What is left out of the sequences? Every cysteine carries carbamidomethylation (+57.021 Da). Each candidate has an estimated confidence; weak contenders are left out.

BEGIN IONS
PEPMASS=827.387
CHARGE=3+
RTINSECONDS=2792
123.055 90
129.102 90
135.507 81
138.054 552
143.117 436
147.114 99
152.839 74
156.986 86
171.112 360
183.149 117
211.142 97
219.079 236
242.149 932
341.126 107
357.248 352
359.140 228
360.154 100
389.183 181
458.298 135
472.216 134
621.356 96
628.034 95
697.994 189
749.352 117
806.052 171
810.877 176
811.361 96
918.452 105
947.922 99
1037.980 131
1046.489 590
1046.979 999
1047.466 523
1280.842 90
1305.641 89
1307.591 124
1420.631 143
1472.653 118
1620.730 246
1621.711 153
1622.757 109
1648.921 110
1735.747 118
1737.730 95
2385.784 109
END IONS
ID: GIAM[Oxidation]PTCISIDNCICHYTPLK
Posterior probability: 0.99
Alternatives: none close
PTMs: oxidation on M4
Elemental formula: C105H170N28O33S4
Intensity explained: 54%
Protein: Peptidase M24 domain-containing protein (CELE_W08E12.7, Q9N5B3)
Residues: 84-104
Protein's organism: Caenorhabditis elegans
Observed mass: 2479.139 Da
Residues the ladder does not order: G1-I2, P5-I8, S9-I10, D11-I14, C15-H16, P19-L20
Fragment ions:
ion	m/z
y1-H2O	129.102
a2	143.117
y1	147.114
b2	171.112
int(PL-CO)	183.149
int(PL)	211.142
int(AM[Oxidation])	219.079
b3	242.149
int(PTC-H2O)	341.126
y3	357.248
int(PTC)	359.140
b4	389.183
y4	458.298
y5	621.356
parent-CH4SO(3+)	806.052
y13(2+)	810.877
y7	918.452
y17-NH3(2+)	1037.980
y17(2+)	1046.489
y11	1420.631
y13	1620.730

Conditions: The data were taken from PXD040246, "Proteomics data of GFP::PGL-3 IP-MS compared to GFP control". In terms of species, the sample is from Caenorhabditis elegans. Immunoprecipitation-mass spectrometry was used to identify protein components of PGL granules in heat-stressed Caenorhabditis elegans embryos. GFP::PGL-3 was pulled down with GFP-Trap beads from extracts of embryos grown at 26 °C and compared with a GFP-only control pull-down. Embryo extracts incubated with GFP-Trap beads, washed, boiled in SDS buffer, SDS-PAGE and in-gel digestion; nanoLC (C18, 73-min gradient) on Orbitrap Exploris 480 with FAIMS Pro (CV -45/-65), DDA, label-free quantification. Experimental condition: material: embryos; treatment: heat stress (26 °C); extract: GFP-Trap immunoprecipitation. Enzyme: trypsin. The instrument in this experiment was Orbitrap Exploris 480; ions were fragmented by HCD.